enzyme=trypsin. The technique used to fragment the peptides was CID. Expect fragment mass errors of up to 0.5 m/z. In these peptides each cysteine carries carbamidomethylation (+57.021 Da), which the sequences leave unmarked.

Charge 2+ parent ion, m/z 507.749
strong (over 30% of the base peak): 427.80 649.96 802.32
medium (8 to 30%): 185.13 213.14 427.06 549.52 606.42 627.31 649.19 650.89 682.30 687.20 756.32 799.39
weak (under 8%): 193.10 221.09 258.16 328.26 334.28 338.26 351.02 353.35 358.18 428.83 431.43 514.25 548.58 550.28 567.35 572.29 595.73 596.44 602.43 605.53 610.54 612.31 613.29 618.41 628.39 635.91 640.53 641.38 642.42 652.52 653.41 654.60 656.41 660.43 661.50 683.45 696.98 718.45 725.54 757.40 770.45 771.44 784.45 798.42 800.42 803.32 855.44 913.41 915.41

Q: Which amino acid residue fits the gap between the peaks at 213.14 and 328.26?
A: Subtraction gives 115.12, which matches the residue mass of aspartate (D) (115.03).

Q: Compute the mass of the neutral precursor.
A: By the relation M = (m/z − 1.00728) × 2, M is 1013.483 Da.

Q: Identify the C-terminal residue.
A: Residue: arginine (R).

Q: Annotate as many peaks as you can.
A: 338.26 y2 +YR; 572.29 y4 +SF; 687.20 y5 +D; 802.32 y6 +D; 915.41 y7 +I; 213.14 b2 +VI; 328.26 b3 +D; 185.13 a2; 803.32 y6 iso1

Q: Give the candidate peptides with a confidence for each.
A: VIDDSFYR, probability 0.95

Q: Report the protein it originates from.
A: Lipoprotein ABC transporter permease (AZI85_07945, A0A150WGK9, Bdellovibrio bacteriovorus), residues 194 to 201 (not unique: other genes encoding it, 2).

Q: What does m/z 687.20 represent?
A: m/z 687.20 represents y5, namely the last 5 residues (DSFYR), charge 1+.